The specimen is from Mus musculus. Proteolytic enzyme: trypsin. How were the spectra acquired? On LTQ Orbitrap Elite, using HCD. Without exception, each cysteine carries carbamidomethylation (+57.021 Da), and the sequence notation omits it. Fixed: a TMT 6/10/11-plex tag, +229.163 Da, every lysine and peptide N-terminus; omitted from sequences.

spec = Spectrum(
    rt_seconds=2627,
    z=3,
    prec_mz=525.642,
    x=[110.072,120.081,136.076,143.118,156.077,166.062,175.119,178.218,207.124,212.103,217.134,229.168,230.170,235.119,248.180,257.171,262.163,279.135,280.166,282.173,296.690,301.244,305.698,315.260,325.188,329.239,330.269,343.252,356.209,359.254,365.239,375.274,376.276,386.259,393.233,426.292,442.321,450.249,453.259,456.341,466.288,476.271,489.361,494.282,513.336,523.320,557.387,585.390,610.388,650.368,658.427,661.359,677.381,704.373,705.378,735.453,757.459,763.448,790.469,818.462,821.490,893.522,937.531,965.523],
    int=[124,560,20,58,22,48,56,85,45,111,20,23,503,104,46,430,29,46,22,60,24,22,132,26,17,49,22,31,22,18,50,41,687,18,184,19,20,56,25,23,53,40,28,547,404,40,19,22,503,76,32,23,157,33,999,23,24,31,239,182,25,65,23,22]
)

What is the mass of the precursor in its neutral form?
Evaluating 3 × (m/z − 1.00728) gives 1573.904 Da.

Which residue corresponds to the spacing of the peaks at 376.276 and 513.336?
The residue matching the gap of 137.060 is histidine (H), residue mass 137.059.

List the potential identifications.
YTPNIFPHK (confidence 99%)

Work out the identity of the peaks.
110.072 -> H immonium | 120.081 -> F immonium | 136.076 -> Y immonium | 207.124 -> PH-CO internal | 212.103 -> PN internal | 230.170 -> whole tag | 235.119 -> PH internal | 257.171 -> y2^2 | 305.698 -> y3^2 | 325.188 -> PNI internal | 365.239 -> a1 | 376.276 -> y1 | 393.233 -> b1 | 466.288 -> a2 | 476.271 -> b2-H2O | 494.282 -> b2 | 513.336 -> y2 | 610.388 -> y3 | 677.381 -> a4 | 705.378 -> b4 | 757.459 -> y4 | 790.469 -> a5 | 818.462 -> b5 | 937.531 -> a6 | 965.523 -> b6

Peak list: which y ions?
y1, y2, y3 and y4.

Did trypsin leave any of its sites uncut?
No site was missed.

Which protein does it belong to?
Inorganic pyrophosphatase 2, mitochondrial (Ppa2, Q91VM9), residues 123 to 131.

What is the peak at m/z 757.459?
Ion y4 is the peak at m/z 757.459: the last 4 residues (FPHK), charge 1+.